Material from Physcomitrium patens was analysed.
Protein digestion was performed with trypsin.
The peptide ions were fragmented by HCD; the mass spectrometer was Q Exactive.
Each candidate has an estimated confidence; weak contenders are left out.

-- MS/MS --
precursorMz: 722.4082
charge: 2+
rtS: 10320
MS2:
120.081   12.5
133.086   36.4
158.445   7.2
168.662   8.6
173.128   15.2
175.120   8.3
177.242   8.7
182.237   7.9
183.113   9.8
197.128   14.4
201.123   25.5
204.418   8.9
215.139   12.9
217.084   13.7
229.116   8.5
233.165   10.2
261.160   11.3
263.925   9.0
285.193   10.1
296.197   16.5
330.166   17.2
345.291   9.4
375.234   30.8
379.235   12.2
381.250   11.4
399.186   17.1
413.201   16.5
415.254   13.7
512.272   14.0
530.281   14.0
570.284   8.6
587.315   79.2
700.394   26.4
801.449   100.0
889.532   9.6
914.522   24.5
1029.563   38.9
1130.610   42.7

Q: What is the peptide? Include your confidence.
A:
  LSLTDITIPDLSR (confidence 99%)

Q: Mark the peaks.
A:
| m/z | ion |
|---|---|
| 173.13 | a_2 |
| 175.12 | y_1 |
| 183.11 | b_2-H2O |
| 197.13 | internal LT-H2O |
| 201.12 | b_2 |
| 215.14 | internal LT |
| 229.12 | internal DI |
| 296.20 | b_3-H2O |
| 330.17 | internal LTD |
| 375.23 | y_3 |
| 413.20 | internal PDLS |
| 415.25 | b_4 |
| 512.27 | b_5-H2O |
| 530.28 | b_5 |
| 570.28 | y_5-NH3 |
| 587.32 | y_5 |
| 700.39 | y_6 |
| 801.45 | y_7 |
| 914.52 | y_8 |
| 1029.56 | y_9 |
| 1130.61 | y_10 |

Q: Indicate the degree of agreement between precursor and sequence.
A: The calculated value is m/z 722.4063, and the resulting error is +2.6 ppm.

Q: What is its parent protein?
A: Large ribosomal subunit protein eL14 domain-containing protein (LOC112275530, A0A2K1IKD0), residues 82 to 94.